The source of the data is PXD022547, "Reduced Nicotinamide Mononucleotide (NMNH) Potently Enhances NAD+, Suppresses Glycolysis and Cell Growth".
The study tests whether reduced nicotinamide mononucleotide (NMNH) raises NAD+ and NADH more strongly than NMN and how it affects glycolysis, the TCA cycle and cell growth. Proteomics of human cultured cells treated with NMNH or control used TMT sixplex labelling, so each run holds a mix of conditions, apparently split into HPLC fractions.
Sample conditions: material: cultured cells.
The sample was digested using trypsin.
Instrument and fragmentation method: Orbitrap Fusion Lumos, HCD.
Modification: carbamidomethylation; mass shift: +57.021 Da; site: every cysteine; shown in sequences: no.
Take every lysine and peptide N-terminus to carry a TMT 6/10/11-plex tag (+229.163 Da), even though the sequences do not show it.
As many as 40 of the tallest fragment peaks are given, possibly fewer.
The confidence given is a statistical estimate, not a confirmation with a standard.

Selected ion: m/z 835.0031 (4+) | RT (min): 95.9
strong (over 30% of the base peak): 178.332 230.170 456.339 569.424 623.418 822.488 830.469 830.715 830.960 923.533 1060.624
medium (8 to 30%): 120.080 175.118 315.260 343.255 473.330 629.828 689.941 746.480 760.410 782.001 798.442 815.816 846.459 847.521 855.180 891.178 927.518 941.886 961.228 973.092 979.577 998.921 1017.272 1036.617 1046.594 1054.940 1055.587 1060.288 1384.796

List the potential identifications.
IILPPEKELAMPGEDLKFNLILR
Estimated confidence: 99%

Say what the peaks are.
F immonium 120.080 | y1 175.118 | intact tag 230.170 | a1 315.260 | b1 343.255 | b2 456.339 | b3 569.424 | y8^2+ 623.418 | b8^2+ 689.941 | b9^2+ 746.480 | b10^2+ 782.001 | y17^3+ 815.816 | y12^2+ 822.488 | b11^2+ 847.521 | y19^3+ 891.178 | y14^2+ 923.533 | b19^3+ 941.886 | y21^3+ 961.228 | b20^3+ 979.577 | y22^3+ 998.921 | b21^3+ 1017.272 | b15^2+ 1046.594 | y20^2+ 1384.796

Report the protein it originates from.
Elongation factor Tu, mitochondrial (TUFM, P49411), residues 392 to 414.

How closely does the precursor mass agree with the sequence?
Calculation gives m/z 835.0039, hence an error of -0.9 ppm.

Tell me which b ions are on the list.
b1, b2, b3, b8, b9, b10, b11, b15, b19, b20 and b21.